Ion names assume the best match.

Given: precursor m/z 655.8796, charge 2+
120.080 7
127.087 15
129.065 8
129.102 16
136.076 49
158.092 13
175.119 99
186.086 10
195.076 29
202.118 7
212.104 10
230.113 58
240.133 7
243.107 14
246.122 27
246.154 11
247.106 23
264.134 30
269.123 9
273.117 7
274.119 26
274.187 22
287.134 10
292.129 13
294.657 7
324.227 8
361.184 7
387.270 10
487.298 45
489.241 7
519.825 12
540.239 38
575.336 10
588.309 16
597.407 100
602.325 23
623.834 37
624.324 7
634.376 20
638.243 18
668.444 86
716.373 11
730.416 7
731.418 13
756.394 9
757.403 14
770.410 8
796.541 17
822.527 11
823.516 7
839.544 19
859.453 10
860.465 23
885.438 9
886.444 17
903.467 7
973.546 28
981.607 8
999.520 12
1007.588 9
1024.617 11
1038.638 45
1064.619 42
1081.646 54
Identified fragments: 175.119 [y1], 274.187 [y2], 387.270 [y3], 597.407 [y5], 668.444 [y6], 839.544 [y7], 1024.617 [y9], 1081.646 [y10], 230.113 [b2], 287.134 [b3], 158.092 [y1-NH3], 1064.619 [y10-NH3], 212.104 [b2-H2O], 269.123 [b3-H2O], 202.118 [a2], 186.086 [internal-QG], 243.107 [internal-QGG], 324.227 [internal-PLI]
Peptide: TQGGQK[Carbamyl]APLIVR, probable
Chemical formula: C56H99N19O17 | Monoisotopic mass: 1309.7466 Da | Matched intensity: 43% | Bonds covered: 8 of 11 | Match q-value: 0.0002 | Source protein: 3-methyl-2-oxobutanoate dehydrogenase (2-methylpropanoyl-transferring) (GCM10007049_32860, A0A918QAA8) | Position in protein: 572-583 | Order not shown by the fragments: T1-Q2, G4-Q5, P8-L9

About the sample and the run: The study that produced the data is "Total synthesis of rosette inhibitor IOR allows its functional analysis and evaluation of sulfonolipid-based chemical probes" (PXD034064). The protein sample was treated with trypsin for digestion.